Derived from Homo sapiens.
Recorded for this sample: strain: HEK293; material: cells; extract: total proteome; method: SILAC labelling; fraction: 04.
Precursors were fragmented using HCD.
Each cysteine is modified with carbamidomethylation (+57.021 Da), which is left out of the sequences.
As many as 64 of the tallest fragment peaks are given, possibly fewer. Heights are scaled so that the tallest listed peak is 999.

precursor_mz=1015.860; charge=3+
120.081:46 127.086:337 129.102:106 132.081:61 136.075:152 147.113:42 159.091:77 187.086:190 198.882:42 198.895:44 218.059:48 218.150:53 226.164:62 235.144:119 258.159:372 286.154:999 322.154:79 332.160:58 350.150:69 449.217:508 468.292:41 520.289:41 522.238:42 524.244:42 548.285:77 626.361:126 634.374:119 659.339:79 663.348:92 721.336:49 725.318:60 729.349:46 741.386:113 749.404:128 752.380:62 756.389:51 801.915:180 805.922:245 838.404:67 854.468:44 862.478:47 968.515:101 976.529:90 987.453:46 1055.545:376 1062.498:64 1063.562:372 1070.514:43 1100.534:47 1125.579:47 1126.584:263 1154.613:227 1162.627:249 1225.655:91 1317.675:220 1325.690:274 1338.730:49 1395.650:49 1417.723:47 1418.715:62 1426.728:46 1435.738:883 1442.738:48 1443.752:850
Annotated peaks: 147.113 is y1, 218.150 is y2, 468.292 is y4, 626.361 is y6, 741.386 is y7, 854.468 is y8, 968.515 is y9, 1055.545 is y10, 1154.613 is y11, 1317.675 is y12, 659.339 is y12^2, 752.380 is y13^2, 801.915 is y14^2, 1443.752 is b14, 129.102 is y1-H2O, 1426.728 is b14-NH3, 449.217 is int VWY, 548.285 is int VWYV, 136.075 is immonium Y, 159.091 is immonium W
What it could be: {"VTEALKPYSSGGPRVWYVSNIDGTHIAK": 0.90}
PTMs: none
Chemical formula: C138H213N37O41
Theoretical neutral mass: 3044.5720 Da
Intensity explained: 36%
Cleavages seen: 12 of 27
Source protein: Glucose-6-phosphate isomerase (GPI, P06744)